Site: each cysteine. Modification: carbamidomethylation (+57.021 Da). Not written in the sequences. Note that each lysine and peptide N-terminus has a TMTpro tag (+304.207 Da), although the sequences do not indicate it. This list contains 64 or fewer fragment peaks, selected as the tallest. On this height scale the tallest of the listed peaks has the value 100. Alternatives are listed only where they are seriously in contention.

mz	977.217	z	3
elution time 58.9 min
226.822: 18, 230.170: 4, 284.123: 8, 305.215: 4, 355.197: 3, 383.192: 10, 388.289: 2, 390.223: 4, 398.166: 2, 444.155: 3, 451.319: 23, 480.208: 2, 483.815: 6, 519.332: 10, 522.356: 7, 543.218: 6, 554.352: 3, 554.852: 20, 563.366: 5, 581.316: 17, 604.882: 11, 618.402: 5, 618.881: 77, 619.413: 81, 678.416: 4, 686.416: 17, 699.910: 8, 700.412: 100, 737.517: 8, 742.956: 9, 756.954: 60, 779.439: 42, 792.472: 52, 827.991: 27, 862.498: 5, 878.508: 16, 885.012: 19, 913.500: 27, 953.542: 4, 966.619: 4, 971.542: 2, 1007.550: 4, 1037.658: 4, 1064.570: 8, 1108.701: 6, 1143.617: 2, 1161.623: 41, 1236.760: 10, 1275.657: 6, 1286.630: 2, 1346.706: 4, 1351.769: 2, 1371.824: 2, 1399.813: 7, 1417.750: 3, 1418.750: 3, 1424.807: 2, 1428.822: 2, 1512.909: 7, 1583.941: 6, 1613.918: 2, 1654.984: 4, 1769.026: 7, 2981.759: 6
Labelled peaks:
mz,ion
284.123,PGE internal
305.215,tag ion
383.192,PGEV internal
390.223,y4(2+)
398.166,NPGE internal
451.319,y1
483.815,b3(2+)
519.332,b4(2+)
522.356,y2
543.218,PGEVC internal
554.852,b5(2+)
581.316,y8(2+)
618.881,b6(2+)
619.413,y3
700.412,b7(2+)
737.517,b1
756.954,b8(2+)
779.439,y4
792.472,b9(2+)
827.991,b10(2+)
878.508,y5
885.012,b11(2+)
953.542,b13-NH3(2+)
966.619,b3
971.542,prec-NH3(3+)
1007.550,y6
1037.658,b4
1064.570,y7
1108.701,b5
1143.617,y8-H2O
1161.623,y8
1236.760,b6
1275.657,y9
1346.706,y10
1371.824,a7
1399.813,b7
1417.750,y11
1418.750,y11 M+1
1512.909,b8
1583.941,b9
1654.984,b10
1769.026,b11
Assignment: KTQAAQYIAANPGEVCPAK - very strong, 99%
Formula: C111[13C]21H216N28[15N]6O37S
Monoisotopic mass: 2928.6313 Da
Protein: Alkyl hydroperoxide reductase C (ahpC, Q6MK92)
Taxon: Bdellovibrio bacteriovorus
Neutral mass: 2928.629 Da
Residues the ladder does not order: T2-Q3

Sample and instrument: Species sampled: Bdellovibrio bacteriovorus HD100. Recorded for this sample: strain: HD100 and K-12 MG1655; material: cell pellet; genotype: wild type; medium: Ca/HEPES buffer. Enzyme: trypsin. The measurements were made on Orbitrap Fusion Lumos.